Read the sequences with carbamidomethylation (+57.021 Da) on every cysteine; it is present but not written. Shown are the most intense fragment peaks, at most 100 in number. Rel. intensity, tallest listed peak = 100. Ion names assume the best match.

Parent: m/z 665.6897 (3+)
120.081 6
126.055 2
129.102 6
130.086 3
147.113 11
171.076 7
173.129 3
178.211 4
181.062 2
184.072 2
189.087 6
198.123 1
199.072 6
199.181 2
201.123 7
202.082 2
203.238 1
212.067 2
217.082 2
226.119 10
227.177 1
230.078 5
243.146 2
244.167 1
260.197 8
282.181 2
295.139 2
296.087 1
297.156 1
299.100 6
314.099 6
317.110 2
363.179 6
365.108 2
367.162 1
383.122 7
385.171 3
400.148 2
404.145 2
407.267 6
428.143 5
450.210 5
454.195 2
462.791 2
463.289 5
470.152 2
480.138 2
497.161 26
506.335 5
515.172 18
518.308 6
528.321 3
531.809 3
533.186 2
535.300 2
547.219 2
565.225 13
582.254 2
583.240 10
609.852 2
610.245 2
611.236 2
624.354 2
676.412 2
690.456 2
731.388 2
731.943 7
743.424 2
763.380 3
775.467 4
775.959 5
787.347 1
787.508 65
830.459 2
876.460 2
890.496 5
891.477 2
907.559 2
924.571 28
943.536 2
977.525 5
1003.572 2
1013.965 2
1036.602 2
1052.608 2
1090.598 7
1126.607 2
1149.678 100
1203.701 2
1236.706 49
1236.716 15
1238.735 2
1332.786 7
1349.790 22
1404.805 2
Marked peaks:
147.113 y1 +K
260.197 y2 +L
407.267 y3 +F
506.335 y4 +V
690.456 y6 +AI
787.508 y7 +P
924.571 y8 +H
462.791 y8++
1149.678 y10 +PQ
1236.706 y11 +S
1349.790 y12 +L
731.943 y13++ +I
775.467 y14++ +S
217.082 b2 +ES
533.186 b5 +DNS
129.102 y1-H2O
130.086 y1-NH3
518.308 y9-NH3++
609.852 y11-H2O++
1332.786 y12-NH3
199.072 b2-H2O
314.099 b3-H2O
428.143 b4-H2O
515.172 b5-H2O
189.087 a2
173.129 SI-CO internal
184.072 NS-H2O internal
198.123 PQ-CO internal
199.181 IL-CO internal
201.123 SI internal
202.082 NS internal
226.119 PQ internal
227.177 IL internal
230.078 DN internal
282.181 PAI internal
299.100 SDN-H2O internal
317.110 SDN internal
363.179 PQH internal
450.210 SPQH internal
528.321 PAIVF internal
120.081 immonium F
Top candidate: ESDNSILSPQHPAIVFLK
Certainty: 0.99
Not ruled out: none close
Chemical formula: C90H143N23O28; Monoisotopic mass: 1994.0473 Da; Explained intensity: 70%; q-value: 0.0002; Measured neutral mass: 1994.047 Da; Residues the ladder does not order: E1-S2, D3-N4, P9-Q10, A13-I14

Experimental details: Species listed for the study: Spodoptera frugiperda and Trichoplusia ni. Sample details: strain: High Five; material: cells; extract: tryptic peptides, high pH reversed-phase prefractionated; method: MaxQuant Andromeda peak list, HCD FTMS. Protease used: trypsin. These are deconvoluted peaks, so an ion of higher charge, the precursor included, can appear at its 1+ m/z.